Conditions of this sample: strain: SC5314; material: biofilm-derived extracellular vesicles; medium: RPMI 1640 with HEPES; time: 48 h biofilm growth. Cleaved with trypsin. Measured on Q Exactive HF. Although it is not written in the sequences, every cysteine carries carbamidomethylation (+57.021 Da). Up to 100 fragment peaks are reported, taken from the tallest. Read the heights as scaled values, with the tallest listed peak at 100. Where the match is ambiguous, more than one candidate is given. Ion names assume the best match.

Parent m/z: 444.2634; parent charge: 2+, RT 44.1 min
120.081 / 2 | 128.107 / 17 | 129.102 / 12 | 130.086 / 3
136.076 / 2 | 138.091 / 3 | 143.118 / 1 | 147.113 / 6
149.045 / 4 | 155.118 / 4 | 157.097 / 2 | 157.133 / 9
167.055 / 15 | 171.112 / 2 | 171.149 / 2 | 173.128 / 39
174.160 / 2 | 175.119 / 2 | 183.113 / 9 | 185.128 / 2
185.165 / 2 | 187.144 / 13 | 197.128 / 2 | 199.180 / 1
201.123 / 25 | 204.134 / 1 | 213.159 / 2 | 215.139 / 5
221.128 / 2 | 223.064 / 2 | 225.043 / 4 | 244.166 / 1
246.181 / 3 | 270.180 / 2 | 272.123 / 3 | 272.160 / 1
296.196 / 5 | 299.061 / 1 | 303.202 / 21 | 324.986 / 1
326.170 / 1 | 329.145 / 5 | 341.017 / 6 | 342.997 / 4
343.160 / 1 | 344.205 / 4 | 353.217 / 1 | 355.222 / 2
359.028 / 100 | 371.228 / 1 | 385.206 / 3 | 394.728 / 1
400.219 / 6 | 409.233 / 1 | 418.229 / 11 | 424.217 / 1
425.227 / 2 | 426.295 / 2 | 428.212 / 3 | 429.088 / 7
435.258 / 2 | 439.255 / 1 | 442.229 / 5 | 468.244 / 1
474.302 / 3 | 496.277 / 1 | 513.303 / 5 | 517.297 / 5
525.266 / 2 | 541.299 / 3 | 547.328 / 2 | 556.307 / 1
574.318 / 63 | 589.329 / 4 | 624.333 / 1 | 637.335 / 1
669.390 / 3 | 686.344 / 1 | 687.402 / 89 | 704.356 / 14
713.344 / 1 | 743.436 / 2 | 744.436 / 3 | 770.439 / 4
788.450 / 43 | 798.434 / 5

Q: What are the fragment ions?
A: 147.11 [y1 +K]; 246.18 [y2 +V]; 303.20 [y3 +G]; 418.23 [y4 +D]; 517.30 [y5 +V]; 574.32 [y6 +G]; 687.40 [y7 +L]; 344.21 [y7++]; 788.45 [y8 +T]; 394.73 [y8++]; 201.12 [b2 +VT]; 371.23 [b4 +LG]; 129.10 [y1-H2O]; 130.09 [y1-NH3]; 400.22 [y4-H2O]; 556.31 [y6-H2O]; 669.39 [y7-H2O]; 770.44 [y8-H2O]; 183.11 [b2-H2O]; 296.20 [b3-H2O]; 353.22 [b4-H2O]; 624.33 [b7-H2O]; 173.13 [a2]; 435.26 [p-H2O++]; 143.12 [LG-CO internal]; 157.10 [GV internal]; 171.11 [LG internal]; 187.14 [TL-CO internal]; 197.13 [TL-H2O internal]; 215.14 [TL internal]; 270.18 [LGV internal]; 272.12 [GVD internal]; 272.16 [TLG internal]; 329.15 [GVDG internal]; 385.21 [LGVD internal]

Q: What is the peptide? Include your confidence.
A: VTLGVDGVK
ID confidence: secure, 99%
Alternatives: none found

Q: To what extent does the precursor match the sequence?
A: By calculation the m/z is 444.2635, which means an error of -0.2 ppm.

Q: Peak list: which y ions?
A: y1, y2, y3, y4, y5, y6, y7 and y8.

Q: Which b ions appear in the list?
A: b2 and b4.

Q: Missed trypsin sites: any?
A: The peptide contains none.